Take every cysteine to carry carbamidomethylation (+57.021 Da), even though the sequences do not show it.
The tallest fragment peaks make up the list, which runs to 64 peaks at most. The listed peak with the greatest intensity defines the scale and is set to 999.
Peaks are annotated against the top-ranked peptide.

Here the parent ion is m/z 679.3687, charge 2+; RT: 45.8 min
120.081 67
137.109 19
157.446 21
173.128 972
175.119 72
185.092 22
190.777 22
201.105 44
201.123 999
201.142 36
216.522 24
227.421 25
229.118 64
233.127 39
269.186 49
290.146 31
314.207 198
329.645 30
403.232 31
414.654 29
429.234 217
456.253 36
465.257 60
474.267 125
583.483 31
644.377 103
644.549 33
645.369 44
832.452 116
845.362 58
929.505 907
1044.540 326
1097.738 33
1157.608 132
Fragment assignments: a2 (173.13); y1 (175.12); int. PS (185.09); b2 (201.12); int. LD (229.12); y2 (290.15); b3 (314.21); y3 (403.23); b4 (429.23); y4-H2O (456.25); y9^2+ (465.26); y4 (474.27); y6 (644.38); y8 (832.45); y9 (929.51); y10 (1044.54); y11 (1157.61)
Proposed sequence: SLLDPSTGLALDR [0.99]
Elemental formula: C58H100N16O21 | Calculated mass: 1356.7249 Da | Backbone bonds with an ion: 9 of 12 | Organism: Homo sapiens | Measured neutral mass: 1356.723 Da

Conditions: The sample analysed here came from Homo sapiens. Fragmentation technique: HCD.